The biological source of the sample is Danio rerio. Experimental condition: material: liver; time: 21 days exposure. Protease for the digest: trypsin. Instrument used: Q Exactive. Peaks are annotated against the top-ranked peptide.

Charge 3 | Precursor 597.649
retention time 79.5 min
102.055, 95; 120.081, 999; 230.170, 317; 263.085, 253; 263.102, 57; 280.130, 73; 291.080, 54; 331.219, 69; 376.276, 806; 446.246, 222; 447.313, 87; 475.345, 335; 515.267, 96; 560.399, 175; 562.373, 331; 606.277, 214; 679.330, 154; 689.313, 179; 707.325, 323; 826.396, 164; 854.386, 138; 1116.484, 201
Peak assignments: y_1 +K[+229.1629] = 376.276, y_2 +V = 475.345, y_3 +S = 562.373, b_1 +[+229.1629]-T = 331.219, b_2 +D = 446.246, b_3 +C[+57.0215] = 606.277, b_4 +T = 707.325, b_5 +F = 854.386, b_7 +FD = 1116.484, b_4-H2O = 689.313, a_4 = 679.330, a_5 = 826.396, int(FD) = 263.102, imm F = 120.081, whole tag = 230.170
Top hit: [+229.1629]-TDC[+57.0215]TFFDLSVK[+229.1629] (99%)
Modifications: a TMT 6/10/11-plex tag on the N-terminus, carbamidomethylation on C3 and a TMT 6/10/11-plex tag on K11
Elemental formula: C75[13C]8H129N15[15N]2O24S
Calculated mass: 1789.9326 Da
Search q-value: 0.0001
Measured neutral mass: 1789.925 Da
Residues the ladder does not order: F6-D7